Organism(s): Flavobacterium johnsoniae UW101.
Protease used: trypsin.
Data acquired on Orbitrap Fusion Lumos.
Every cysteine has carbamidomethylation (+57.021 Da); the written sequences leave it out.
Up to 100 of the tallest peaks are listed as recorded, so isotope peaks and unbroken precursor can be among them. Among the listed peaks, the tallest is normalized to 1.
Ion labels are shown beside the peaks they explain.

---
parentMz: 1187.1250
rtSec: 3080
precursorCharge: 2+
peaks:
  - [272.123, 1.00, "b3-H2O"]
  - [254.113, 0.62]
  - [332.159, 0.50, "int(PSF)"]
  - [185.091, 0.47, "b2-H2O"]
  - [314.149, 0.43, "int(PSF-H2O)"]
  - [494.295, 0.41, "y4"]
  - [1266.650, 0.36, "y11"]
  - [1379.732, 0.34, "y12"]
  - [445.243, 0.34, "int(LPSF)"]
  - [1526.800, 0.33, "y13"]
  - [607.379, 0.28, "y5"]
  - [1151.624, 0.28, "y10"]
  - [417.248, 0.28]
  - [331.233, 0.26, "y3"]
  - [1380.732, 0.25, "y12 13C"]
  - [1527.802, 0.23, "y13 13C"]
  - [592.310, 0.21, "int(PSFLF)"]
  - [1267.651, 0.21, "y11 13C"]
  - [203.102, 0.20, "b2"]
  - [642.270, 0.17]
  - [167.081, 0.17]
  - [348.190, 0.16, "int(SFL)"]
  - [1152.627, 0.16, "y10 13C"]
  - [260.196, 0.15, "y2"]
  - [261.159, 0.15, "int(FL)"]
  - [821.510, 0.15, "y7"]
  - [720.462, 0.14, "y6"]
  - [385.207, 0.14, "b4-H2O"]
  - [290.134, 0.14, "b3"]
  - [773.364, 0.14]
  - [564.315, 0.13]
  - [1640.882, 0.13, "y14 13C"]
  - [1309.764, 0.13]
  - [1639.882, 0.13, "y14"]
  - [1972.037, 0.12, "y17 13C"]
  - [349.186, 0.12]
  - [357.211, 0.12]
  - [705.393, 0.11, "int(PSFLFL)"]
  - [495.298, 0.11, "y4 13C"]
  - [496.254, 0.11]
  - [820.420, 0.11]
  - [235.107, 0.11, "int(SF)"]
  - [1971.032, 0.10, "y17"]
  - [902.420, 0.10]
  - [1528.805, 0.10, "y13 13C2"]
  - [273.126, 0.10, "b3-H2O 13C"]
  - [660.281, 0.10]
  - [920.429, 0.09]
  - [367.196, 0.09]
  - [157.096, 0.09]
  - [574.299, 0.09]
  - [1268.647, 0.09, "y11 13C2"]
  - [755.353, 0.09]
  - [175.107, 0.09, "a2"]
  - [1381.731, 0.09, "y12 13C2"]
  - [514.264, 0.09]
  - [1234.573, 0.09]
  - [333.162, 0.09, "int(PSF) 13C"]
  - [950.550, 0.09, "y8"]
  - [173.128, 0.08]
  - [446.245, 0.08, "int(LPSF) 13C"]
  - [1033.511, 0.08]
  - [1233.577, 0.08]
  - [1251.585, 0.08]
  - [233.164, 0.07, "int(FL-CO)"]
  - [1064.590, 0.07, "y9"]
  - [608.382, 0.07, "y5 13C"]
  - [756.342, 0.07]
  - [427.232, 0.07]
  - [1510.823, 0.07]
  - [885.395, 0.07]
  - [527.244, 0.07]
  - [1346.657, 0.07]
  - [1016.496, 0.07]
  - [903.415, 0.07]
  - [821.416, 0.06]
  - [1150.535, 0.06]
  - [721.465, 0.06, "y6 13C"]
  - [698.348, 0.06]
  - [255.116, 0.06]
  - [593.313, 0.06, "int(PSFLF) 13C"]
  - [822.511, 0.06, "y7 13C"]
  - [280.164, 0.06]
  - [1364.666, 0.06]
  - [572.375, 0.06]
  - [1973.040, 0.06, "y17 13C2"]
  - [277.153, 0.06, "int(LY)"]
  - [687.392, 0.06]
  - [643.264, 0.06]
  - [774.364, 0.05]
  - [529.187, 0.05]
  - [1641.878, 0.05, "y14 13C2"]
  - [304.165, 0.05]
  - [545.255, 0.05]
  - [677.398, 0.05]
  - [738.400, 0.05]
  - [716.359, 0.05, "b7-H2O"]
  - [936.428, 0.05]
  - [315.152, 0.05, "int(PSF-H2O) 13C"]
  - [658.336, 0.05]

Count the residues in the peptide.
Length: 21 residues.

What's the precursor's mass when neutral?
The m/z less the proton mass (1.00728), all multiplied by 2, is 2372.235 Da.

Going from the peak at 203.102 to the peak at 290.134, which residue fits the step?
The step is 87.032; serine (S) has residue mass 87.032 and matches it.

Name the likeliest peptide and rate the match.
1. TTSLPSFLFLDSNETLLYALK, 99%

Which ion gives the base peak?
The ion b3-H2O accounts for m/z 272.123: the first 3 residues (TTS), charge 1+ after loss of water.